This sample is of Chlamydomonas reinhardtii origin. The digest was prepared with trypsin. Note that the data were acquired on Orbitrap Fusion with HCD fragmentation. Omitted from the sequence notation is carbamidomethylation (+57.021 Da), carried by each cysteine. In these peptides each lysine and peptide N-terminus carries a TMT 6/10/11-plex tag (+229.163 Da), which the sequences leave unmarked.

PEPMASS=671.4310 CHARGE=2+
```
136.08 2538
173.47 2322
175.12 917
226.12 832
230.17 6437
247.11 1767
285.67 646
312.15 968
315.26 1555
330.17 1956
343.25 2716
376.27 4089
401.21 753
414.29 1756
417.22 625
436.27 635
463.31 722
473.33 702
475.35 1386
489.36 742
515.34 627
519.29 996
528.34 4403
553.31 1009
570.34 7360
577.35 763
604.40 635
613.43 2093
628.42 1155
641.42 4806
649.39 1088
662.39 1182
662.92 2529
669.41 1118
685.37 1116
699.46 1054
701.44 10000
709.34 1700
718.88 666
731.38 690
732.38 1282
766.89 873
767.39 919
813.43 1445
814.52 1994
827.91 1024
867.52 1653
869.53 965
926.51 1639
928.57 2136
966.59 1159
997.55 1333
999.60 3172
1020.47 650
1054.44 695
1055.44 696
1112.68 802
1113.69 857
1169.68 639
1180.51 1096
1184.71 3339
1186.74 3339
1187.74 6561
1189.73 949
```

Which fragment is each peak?
ion	m/z
y1	376.27
y2	475.35
y3	604.40
y4	701.44
y5	814.52
y6	928.57
y7	999.60
b1	343.25
b2	414.29
b3	528.34
b4	641.42
b6	867.52
b7	966.59
a1	315.26
a4	613.43
precursor-NH3^2	662.92
tag ion	230.17

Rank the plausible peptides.
LANLPEVK (confidence 0.99)

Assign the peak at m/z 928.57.
The signal at m/z 928.57 is annotated y6: the last 6 residues (NLPEVK), charge 1+.

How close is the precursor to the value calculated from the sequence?
Referenced to the computed m/z of 671.4289, the error is +3.1 ppm.